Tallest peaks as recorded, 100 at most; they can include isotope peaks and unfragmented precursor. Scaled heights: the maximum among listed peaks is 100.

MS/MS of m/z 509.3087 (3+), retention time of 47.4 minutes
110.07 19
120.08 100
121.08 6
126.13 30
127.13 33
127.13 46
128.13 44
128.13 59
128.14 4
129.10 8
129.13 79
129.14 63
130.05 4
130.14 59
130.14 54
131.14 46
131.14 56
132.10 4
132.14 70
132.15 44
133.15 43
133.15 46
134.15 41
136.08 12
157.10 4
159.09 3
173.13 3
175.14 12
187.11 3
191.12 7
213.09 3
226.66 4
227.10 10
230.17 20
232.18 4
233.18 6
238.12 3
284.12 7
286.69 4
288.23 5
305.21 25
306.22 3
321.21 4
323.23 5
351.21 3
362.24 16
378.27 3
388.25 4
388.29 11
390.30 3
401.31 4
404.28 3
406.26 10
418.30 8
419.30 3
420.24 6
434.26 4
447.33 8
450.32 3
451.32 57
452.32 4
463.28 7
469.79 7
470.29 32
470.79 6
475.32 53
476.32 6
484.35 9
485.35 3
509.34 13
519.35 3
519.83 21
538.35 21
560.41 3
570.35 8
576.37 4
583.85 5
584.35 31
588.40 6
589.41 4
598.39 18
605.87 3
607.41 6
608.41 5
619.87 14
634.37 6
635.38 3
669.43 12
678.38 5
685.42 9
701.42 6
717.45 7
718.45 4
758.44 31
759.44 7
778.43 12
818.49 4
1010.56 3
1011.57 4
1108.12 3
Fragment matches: 120.08: F immonium; 121.08: F immonium isotope; 126.13: reporter; 127.13: reporter; 127.13: reporter; 128.13: reporter; 128.13: reporter; 128.14: reporter; 129.13: reporter; 129.14: reporter; 130.14: reporter; 130.14: reporter; 131.14: reporter; 131.14: reporter; 132.14: reporter; 132.15: reporter; 133.15: reporter; 133.15: reporter; 134.15: reporter; 284.12: PEG internal; 305.21: tag ion; 306.22: tag ion isotope; 362.24: b(1); 447.33: a(2); 451.32: y(1); 452.32: y(1) isotope; 475.32: b(2); 476.32: b(2) isotope; 598.39: y(2); 669.43: y(3); 701.42: b(4); 758.44: b(5); 759.44: b(5) isotope
Suggested sequence: [TMTpro]-GLPEGVAFK[TMTpro]
Reliability: 99%
Precursor error: -7.7 ppm
Share of listed intensity explained: 71%
Cleavages seen: 7 of 8
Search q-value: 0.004
Protein's organism: Homo sapiens

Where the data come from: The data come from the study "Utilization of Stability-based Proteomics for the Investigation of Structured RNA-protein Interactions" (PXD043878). Sample source (organism): Homo sapiens. Recorded for this sample: strain: LNCaP; material: nuclear lysate. Protein cleavage by trypsin. Setup: Orbitrap Exploris 480, HCD.